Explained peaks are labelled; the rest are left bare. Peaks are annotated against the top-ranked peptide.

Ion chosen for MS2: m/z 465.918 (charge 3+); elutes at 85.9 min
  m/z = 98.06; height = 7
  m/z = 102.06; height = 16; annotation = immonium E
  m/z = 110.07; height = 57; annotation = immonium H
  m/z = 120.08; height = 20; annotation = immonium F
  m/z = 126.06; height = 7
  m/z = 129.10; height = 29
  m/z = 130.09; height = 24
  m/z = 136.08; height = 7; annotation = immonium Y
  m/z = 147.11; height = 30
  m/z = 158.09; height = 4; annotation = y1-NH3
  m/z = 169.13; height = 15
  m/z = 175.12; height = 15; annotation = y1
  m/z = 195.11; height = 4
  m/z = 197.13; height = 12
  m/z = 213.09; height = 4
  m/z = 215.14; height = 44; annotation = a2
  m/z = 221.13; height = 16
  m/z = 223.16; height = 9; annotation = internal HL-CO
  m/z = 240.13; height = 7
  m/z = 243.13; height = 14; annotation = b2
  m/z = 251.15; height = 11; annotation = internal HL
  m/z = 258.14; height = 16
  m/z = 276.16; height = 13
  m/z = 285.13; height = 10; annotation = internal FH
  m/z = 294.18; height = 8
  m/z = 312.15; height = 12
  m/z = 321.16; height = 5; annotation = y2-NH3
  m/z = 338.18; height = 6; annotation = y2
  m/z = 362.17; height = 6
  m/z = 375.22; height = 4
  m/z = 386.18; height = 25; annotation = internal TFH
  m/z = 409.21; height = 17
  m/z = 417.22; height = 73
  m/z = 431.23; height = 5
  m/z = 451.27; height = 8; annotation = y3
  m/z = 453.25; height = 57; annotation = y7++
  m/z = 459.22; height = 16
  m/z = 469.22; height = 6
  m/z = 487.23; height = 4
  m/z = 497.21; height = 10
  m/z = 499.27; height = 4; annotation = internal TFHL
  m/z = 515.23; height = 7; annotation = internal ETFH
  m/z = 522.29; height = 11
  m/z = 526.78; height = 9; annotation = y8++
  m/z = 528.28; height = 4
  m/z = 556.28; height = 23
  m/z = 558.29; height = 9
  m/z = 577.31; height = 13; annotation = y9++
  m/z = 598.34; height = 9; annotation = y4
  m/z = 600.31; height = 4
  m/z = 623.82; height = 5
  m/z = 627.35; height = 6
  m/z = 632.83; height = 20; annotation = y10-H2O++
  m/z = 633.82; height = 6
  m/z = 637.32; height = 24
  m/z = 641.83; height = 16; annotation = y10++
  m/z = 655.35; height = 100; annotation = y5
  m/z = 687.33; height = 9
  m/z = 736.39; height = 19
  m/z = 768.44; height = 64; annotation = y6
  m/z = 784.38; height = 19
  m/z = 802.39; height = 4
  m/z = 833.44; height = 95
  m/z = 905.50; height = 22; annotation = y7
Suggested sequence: LETFHLGFLYR
Confidence: 0.99
Lower-ranked matches: none in contention
Intensity explained: 49%; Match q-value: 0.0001; Measured neutral mass: 1394.732 Da; Order not shown by the fragments: none

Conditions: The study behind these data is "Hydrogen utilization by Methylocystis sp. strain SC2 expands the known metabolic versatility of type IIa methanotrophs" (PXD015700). The biological source of the sample is Methylocystis hydrogenophila. Recorded for this sample: strain: SC2; material: cells. The digest was prepared with trypsin. Source instrument: Q Exactive.